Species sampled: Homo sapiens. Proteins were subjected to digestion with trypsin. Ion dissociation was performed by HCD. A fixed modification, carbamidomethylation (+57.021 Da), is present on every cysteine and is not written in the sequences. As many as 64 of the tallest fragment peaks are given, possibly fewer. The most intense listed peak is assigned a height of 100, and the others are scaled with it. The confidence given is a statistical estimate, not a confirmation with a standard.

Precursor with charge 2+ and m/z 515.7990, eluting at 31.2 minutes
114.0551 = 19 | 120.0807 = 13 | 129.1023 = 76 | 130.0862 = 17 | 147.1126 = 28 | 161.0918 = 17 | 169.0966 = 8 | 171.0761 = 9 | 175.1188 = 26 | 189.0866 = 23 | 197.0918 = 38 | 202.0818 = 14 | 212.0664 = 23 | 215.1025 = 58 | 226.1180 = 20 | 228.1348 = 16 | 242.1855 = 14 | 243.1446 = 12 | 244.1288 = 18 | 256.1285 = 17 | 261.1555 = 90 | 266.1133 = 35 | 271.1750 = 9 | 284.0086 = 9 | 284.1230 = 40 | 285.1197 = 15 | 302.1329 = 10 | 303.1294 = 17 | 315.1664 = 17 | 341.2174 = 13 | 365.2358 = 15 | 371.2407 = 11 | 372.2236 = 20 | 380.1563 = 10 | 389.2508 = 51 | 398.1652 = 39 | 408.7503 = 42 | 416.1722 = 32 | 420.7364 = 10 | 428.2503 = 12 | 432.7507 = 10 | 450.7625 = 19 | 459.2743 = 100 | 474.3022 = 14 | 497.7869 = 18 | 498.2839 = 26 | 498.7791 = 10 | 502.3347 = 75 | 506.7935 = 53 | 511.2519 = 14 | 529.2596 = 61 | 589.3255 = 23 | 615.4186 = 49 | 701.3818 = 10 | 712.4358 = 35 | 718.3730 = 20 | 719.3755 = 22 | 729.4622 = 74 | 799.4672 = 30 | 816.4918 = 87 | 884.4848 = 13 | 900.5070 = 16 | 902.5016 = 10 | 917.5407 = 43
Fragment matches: {"147.1126": "y1 +K", "261.1555": "y2 +N", "389.2508": "y3 +K", "502.3347": "y4 +L", "615.4186": "y5 +L", "729.4622": "y6 +N", "365.2358": "y6^2", "816.4918": "y7 +S", "408.7503": "y7^2", "917.5407": "y8 +T", "459.2743": "y8^2", "114.0551": "b1 +(ac)-A", "215.1025": "b2 +T", "302.1329": "b3 +S", "529.2596": "b5 +NL", "884.4848": "b8 +LKN", "129.1023": "y1-H2O", "130.0862": "y1-NH3", "243.1446": "y2-H2O", "244.1288": "y2-NH3", "371.2407": "y3-H2O", "372.2236": "y3-NH3", "712.4358": "y6-NH3", "799.4672": "y7-NH3", "900.5070": "y8-NH3", "450.7625": "y8-NH3^2", "197.0918": "b2-H2O", "284.1230": "b3-H2O", "398.1652": "b4-H2O", "511.2519": "b5-H2O", "506.7935": "precursor-H2O^2", "161.0918": "int(TS-CO)", "171.0761": "int(TS-H2O)", "189.0866": "int(TS)", "202.0818": "int(SN)", "228.1348": "int(NL)", "242.1855": "int(LK)", "285.1197": "int(TSN-H2O)", "303.1294": "int(TSN)", "315.1664": "int(SNL)", "341.2174": "int(NLL)", "428.2503": "int(SNLL)"}
Rank 1: (ac)-ATSNLLKNK (0.99)
Formula: C44H79N13O15; Error: +1.5 ppm; Intensity explained: 79%; Backbone bonds with an ion: 8 of 8; From protein: Cullin-5 (CUL5, Q93034); Position in protein: 2-10; Organism: Homo sapiens; Neutral mass: 1029.583 Da